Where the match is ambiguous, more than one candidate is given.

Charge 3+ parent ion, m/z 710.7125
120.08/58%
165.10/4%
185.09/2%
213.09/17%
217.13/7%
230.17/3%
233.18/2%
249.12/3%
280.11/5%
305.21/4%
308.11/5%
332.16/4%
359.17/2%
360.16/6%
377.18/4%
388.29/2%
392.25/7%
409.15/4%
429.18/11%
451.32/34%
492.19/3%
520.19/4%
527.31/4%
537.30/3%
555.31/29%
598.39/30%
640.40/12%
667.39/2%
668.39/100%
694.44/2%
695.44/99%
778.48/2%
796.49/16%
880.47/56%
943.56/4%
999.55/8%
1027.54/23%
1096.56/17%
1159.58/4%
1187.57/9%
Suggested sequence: [TMTpro]-SYLPDFC[Carbamidomethyl]FTPFK[TMTpro]
Estimated probability: 99%
Other contenders: none found
Mass error: +0.2 ppm
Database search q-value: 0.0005
Protein match: GDP-L-fucose synthase (Gfus, G3V762)
Stretches of unproven order: P4-D5
Identified fragments: 120.08 = imm. F; 185.09 = int. PD-CO; 213.09 = int. PD; 249.12 = int. FT; 280.11 = int. FC[Carbamidomethyl]-CO; 305.21 = tag ion; 308.11 = int. FC[Carbamidomethyl]; 360.16 = int. PDF; 392.25 = b1; 409.15 = int. C[Carbamidomethyl]FT; 451.32 = y1; 520.19 = int. PDFC[Carbamidomethyl]; 527.31 = a2; 537.30 = b2-H2O; 555.31 = b2; 598.39 = y2; 640.40 = a3; 668.39 = b3; 695.44 = y3; 778.48 = y4-H2O; 796.49 = y4; 880.47 = b5; 943.56 = y5; 999.55 = a6; 1027.54 = b6; 1159.58 = a7; 1187.57 = b7

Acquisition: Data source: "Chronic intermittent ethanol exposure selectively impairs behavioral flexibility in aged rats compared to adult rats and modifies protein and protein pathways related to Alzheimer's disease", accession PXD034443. The origin of the sample is Rattus norvegicus. Sample conditions: material: hippocampus; time: aged (70 weeks old at start); tmt mix: ethanol gavage and water gavage rats; fraction: 5. The digest was prepared with trypsin. Source instrument: Q Exactive HF.